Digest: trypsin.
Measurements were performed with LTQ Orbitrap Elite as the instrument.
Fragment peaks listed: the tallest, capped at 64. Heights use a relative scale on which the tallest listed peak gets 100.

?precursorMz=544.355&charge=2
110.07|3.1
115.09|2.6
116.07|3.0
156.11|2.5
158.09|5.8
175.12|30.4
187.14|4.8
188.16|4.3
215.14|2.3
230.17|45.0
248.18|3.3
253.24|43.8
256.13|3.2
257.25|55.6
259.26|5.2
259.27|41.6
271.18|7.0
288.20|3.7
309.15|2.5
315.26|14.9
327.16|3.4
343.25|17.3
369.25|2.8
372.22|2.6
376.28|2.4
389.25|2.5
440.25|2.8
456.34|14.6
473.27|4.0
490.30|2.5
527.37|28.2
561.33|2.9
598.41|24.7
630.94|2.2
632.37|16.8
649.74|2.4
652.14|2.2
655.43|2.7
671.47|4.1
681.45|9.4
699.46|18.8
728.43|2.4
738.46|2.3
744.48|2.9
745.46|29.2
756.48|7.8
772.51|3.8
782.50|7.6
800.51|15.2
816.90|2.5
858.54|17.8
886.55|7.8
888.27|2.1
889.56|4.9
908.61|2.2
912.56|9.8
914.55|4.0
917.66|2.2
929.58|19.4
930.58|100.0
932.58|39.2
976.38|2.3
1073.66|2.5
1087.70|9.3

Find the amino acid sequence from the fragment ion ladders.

The precursor ion at m/z 544.355 carries charge 2+, so its neutral mass is 1086.695 Da.

Beginning at water plus a proton (19.018), read the y ions from the C-terminus:
y1 175.12: +156.10 = R
y2 288.20: +113.08 = L/I
y3 389.25: +101.05 = T
y4 490.30: +101.05 = T
y5 561.33: +71.03 = A
y6 632.37: +71.04 = A
y7 745.46: +113.09 = L/I
End of the y ladder to MH+: 342.24 = L/I with the terminal +229.16

b fragments, read from the N-terminus, starting with one proton (1.007):
b1 343.25: +342.24 = L/I with the terminal +229.16
b2 456.34: +113.09 = L/I
b3 527.37: +71.03 = A
b4 598.41: +71.04 = A
b5 699.46: +101.05 = T
b6 800.51: +101.05 = T
From: last b ion; to: whole peptide (MH+ - H2O); difference: 269.18 = a gap consistent with L/I + R

Matched peptide: [TMT6plex]-LLAATTLR. Calculated mass: 1086.696 Da. The masses do not tell L from I, so that choice is not read from the ladders.

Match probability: 0.98
Ion assignments: y1 (175.12) | y2 (288.20) | y3 (389.25) | y4 (490.30) | y5 (561.33) | y6 (632.37) | y7 (745.46) | b1 (343.25) | b2 (456.34) | b3 (527.37) | b4 (598.41) | b5 (699.46) | b6 (800.51) | y1-NH3 (158.09) | y2-NH3 (271.18) | y3-NH3 (372.22) | y4-NH3 (473.27) | y7-NH3 (728.43) | b5-H2O (681.45) | b6-H2O (782.50) | a1 (315.26) | a5 (671.47) | a6 (772.51) | prec (1087.70) | intact tag (230.17)